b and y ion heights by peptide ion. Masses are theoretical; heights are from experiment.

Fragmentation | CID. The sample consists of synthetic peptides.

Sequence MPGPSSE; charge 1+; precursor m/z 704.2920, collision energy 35
573.251 : 100.0 y6
476.199 : 66.0 y5
419.177 : 33.0 y4
470.207 : 10.0 b5
557.239 : 6.0 b6
286.122 : 5.0 b3
235.092 : 4.0 y2
383.175 : 4.0 b4
229.101 : 2.0 b2
322.124 : 2.0 y3

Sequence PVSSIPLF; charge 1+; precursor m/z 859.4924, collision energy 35
484.277 : 100.0 b5
376.223 : 51.2 y3
694.413 : 25.0 b7
284.160 : 21.4 b3
371.193 : 21.4 b4
581.329 : 10.7 b6
489.307 : 7.1 y4
663.371 : 3.6 y6
279.170 : 1.2 y2

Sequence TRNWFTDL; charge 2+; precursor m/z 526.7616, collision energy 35
461.214 : 100.0 b7 2+
705.347 : 75.0 b5
806.394 : 74.0 b6
247.129 : 41.0 y2
348.177 : 34.0 y3
495.245 : 33.0 y4
921.421 : 33.0 b7
558.278 : 32.0 b4
795.367 : 12.0 y6
258.156 : 9.0 b2
372.199 : 5.0 b3
476.238 : 5.0 y7 2+
353.177 : 4.0 b5 2+
403.701 : 4.0 b6 2+
681.324 : 2.0 y5

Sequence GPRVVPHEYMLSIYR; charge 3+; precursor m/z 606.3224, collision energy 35
436.741 : 100.0 b8 2+
945.486 : 93.0 y7
518.272 : 89.0 b9 2+
372.219 : 84.0 b7 2+
583.792 : 71.0 b10 2+
651.382 : 69.0 y5
782.423 : 68.0 y6
538.298 : 63.0 y4
1074.529 : 50.0 y8
509.319 : 47.0 b5
640.334 : 30.0 b11 2+
743.431 : 28.0 b7
654.824 : 16.0 y10 2+
303.690 : 15.0 b6 2+
683.850 : 14.0 b12 2+
451.266 : 12.0 y3
338.182 : 10.0 y2
821.924 : 8.0 b14 2+
410.251 : 4.0 b4
740.392 : 4.0 b13 2+
872.474 : 4.0 b8
473.247 : 3.0 y7 2+
175.119 : 2.0 y1
311.183 : 2.0 b3
391.715 : 2.0 y6 2+
753.892 : 2.0 y12 2+
1211.588 : 2.0 y9
255.163 : 1.0 b5 2+
326.195 : 1.0 y5 2+
537.768 : 1.0 y8 2+
704.358 : 1.0 y11 2+
831.943 : 1.0 y13 2+

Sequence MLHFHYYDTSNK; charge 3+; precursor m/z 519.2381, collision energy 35
656.291 : 100.0 y10 2+
712.833 : 33.0 y11 2+
587.762 : 30.0 y9 2+
564.262 : 25.0 y5
727.326 : 22.0 y6
415.194 : 18.0 b6 2+
666.318 : 17.0 b5
449.235 : 15.0 y4
554.239 : 13.0 b8 2+
445.698 : 12.0 y7 2+
496.726 : 11.0 b7 2+
890.389 : 10.0 y7
382.191 : 9.0 b3
333.663 : 7.0 b5 2+
705.301 : 6.0 b11 2+
245.132 : 5.0 b2
1027.448 : 5.0 y8
648.279 : 4.0 b10 2+
364.167 : 3.0 y6 2+
829.381 : 3.0 b6
604.763 : 2.0 b9 2+
348.188 : 1.0 y3
529.259 : 1.0 b4
1174.516 : 1.0 y9

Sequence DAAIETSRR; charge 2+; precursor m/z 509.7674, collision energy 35
452.254 : 100.0 y8 2+
500.235 : 31.0 b5
416.735 : 9.0 y7 2+
258.108 : 8.0 b3
844.416 : 7.0 b8
175.119 : 6.0 y1
187.071 : 6.0 b2
260.154 : 4.0 y4 2+
381.217 : 4.0 y6 2+
648.342 : 4.0 y5
418.252 : 3.0 y3
324.675 : 2.0 y5 2+
371.193 : 2.0 b4
519.300 : 2.0 y4
832.464 : 2.0 y7
761.426 : 1.0 y6

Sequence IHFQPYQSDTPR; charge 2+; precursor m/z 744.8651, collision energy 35
963.453 : 100.0 y8
1238.580 : 72.0 y10
688.323 : 34.0 y11 2+
1091.512 : 30.0 y9
251.150 : 29.0 b2
398.219 : 29.0 b3
526.277 : 26.0 b4
1116.511 : 14.0 b9
373.219 : 11.0 y3
575.278 : 5.0 y5
866.400 : 4.0 y7
914.452 : 4.0 b7
703.337 : 3.0 y6
1217.559 : 3.0 b10
272.172 : 2.0 y2
619.794 : 2.0 y10 2+
786.393 : 2.0 b6
482.230 : 1.0 y8 2+

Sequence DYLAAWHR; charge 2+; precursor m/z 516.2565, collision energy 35
640.331 : 100.0 y5
569.294 : 68.0 y4
498.257 : 63.0 y3
279.098 : 54.0 b2
377.211 : 50.0 y6 2+
458.743 : 39.0 y7 2+
392.182 : 35.0 b3
753.415 : 34.0 y6
463.219 : 21.0 b4
312.178 : 17.0 y2
534.256 : 10.0 b5
320.669 : 8.0 y5 2+
857.394 : 8.0 b7
175.119 : 7.0 y1
720.335 : 5.0 b6
285.151 : 3.0 y4 2+

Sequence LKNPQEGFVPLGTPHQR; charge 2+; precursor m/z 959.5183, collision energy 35
905.495 : 100.0 y8
781.907 : 33.0 y14 2+
1013.541 : 30.0 b9
1208.653 : 24.0 y11
838.929 : 23.0 y15 2+
1562.807 : 20.0 y14
537.289 : 17.0 y4
1004.564 : 14.0 y9
695.358 : 11.0 y6
1337.696 : 8.0 y12
1381.747 : 8.0 b13
710.383 : 6.0 b6
356.229 : 5.0 b3
914.473 : 5.0 b8
1151.632 : 5.0 y10
1223.678 : 5.0 b11
638.337 : 3.0 y5
581.341 : 2.0 b5
733.381 : 2.0 y13 2+
808.442 : 2.0 y7
902.976 : 2.0 y16 2+
1280.700 : 2.0 b12
1615.859 : 2.0 b15
1676.850 : 2.0 y15
1743.918 : 2.0 b16
303.178 : 1.0 y2
640.854 : 1.0 b12 2+
767.405 : 1.0 b7
1465.755 : 1.0 y13

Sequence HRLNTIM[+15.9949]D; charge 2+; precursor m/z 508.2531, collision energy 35
441.734 : 100.0 b7 2+
735.426 : 52.0 b6
281.080 : 33.0 y2
368.217 : 14.0 b6 2+
294.167 : 8.0 b2
521.294 : 8.0 b4
622.342 : 5.0 b5
722.339 : 5.0 y6
394.164 : 4.0 y3
407.251 : 3.0 b3
495.212 : 3.0 y4
311.675 : 2.0 b5 2+
878.440 : 2.0 y7
261.151 : 1.0 b4 2+

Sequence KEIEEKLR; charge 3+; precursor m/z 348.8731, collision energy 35
273.174 : 100.0 y4 2+
458.759 : 50.0 y7 2+
500.271 : 33.3 b4
288.203 : 25.0 y2
337.695 : 25.0 y5 2+
394.237 : 25.0 y6 2+